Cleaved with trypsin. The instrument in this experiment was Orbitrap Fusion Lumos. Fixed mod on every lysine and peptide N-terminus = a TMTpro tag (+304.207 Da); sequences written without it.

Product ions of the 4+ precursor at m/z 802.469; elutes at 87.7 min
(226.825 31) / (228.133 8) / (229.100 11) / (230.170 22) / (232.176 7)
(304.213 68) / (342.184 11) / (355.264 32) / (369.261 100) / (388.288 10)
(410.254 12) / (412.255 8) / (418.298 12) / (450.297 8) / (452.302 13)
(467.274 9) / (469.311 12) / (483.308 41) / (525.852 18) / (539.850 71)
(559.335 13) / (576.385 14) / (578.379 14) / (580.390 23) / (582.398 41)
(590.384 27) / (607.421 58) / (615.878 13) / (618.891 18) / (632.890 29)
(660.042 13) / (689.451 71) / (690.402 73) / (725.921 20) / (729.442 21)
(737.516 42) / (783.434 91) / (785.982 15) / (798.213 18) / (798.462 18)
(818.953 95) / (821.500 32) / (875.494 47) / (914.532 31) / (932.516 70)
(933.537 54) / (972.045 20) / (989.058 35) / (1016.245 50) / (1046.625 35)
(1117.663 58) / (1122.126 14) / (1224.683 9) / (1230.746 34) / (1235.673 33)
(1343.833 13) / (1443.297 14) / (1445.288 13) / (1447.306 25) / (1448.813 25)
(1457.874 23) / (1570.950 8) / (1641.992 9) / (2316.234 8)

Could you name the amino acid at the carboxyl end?
Residue: arginine (R).

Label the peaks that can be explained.
mz,ion
607.421,y2 +KR
304.213,y2++
410.254,y4++ +PD
933.537,y5 +N
467.274,y5++
1046.625,y6 +I
1117.663,y7 +A
559.335,y7++
1230.746,y8 +L
615.878,y8++
1343.833,y9 +L
1457.874,y10 +N
729.442,y10++
1570.950,y11 +L
785.982,y11++
1641.992,y12 +A
821.500,y12++
914.532,y14++ +AD
972.045,y15++ +D
1235.673,y19++
737.516,b1 +K
369.261,b1++
483.308,b3++ +PM
539.850,b4++ +L
632.890,b5++ +W
690.402,b6++ +D
725.921,b7++ +A
783.434,b8++ +D
818.953,b9++ +A
875.494,b10++ +L
932.516,b11++ +N
989.058,b12++ +L
798.213,precursor-NH3++++
228.133,internal-LN
229.100,internal-PM
342.184,internal-PML
412.255,internal-ALNL
798.462,precursor-NH3++++ M+1

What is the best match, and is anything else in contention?
KPMLWDADALNLLAINPDKR - 0.99

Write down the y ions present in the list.
y2, y4, y5, y6, y7, y8, y9, y10, y11, y12, y14, y15 and y19.

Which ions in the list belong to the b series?
b1, b3, b4, b5, b6, b7, b8, b9, b10, b11 and b12.

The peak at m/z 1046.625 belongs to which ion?
It is y6 at m/z 1046.625: the last 6 residues (INPDKR), charge 1+.

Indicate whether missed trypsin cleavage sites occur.
Yes, 1: after K19.